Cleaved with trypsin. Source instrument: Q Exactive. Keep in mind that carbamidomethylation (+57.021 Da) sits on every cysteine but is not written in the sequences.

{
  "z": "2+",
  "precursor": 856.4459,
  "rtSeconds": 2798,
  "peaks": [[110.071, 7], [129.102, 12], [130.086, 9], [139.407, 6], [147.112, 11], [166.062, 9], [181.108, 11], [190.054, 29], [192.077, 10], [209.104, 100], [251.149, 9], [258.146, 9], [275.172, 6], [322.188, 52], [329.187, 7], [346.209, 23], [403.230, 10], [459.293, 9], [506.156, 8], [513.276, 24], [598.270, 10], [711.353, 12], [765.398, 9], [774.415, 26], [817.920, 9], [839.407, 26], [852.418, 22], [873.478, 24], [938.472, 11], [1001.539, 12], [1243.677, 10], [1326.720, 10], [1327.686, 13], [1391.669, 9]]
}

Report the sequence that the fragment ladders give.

Precursor neutral mass is 1710.877 Da (m/z 856.4459, charge state 2+).

y ions: C-terminus first, starting mass water plus a proton (19.018):
y1 147.112: +128.094 = K
y2 275.172: +128.060 = Q
y3 346.209: +71.037 = A
y4 459.293: +113.084 = L/I
y 774.415: +315.122 = a gap (could be E + W, in either order)
y 873.478: +99.063 = V
y 1001.539: +128.061 = Q
y 1243.677: +242.138 = a gap (could be E + L/I, or K + N, in either order)
End of the y ladder to MH+: 468.21 = residues left unassigned

b ions in order from the N-terminus, measured from a proton (1.007):
b2 209.104: +208.097 = a gap (could be A + H, in either order)
b3 322.188: +113.084 = L/I
b5 598.270: +276.082 = a gap (could be E + M(+15.99), in either order)
b6 711.353: +113.083 = L/I
b7 839.407: +128.054 = Q
b8 938.472: +99.065 = V

Across the two ladders, b 322.188 to the complement of y 1243.677: 147.03 = M(+15.99)
Across the two ladders, b 598.270 to the complement of y 1243.677: 129.06 = E

The steps fix [208.097]LM(ox)ELQV[315.122]LAQK, where a mass stands for residues that they leave open. Leu and Ile weigh the same, so both are written L.

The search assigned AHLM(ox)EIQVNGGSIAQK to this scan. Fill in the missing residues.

208.097 = AH (calculated 208.096)
315.122 = NGGS (calculated 315.118)
Calculated mass 1710.872 Da; observed 1710.877 Da.

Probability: 0.99
Peak annotations: 110.071 immonium H; 129.102 y1-H2O; 130.086 y1-NH3; 147.112 y1; 181.108 a2; 209.104 b2; 251.149 int HL; 258.146 y2-NH3; 275.172 y2; 322.188 b3; 329.187 y3-NH3; 346.209 y3; 459.293 y4; 598.270 b5; 711.353 b6; 774.415 y8; 839.407 b7; 873.478 y9; 938.472 b8; 1001.539 y10; 1243.677 y12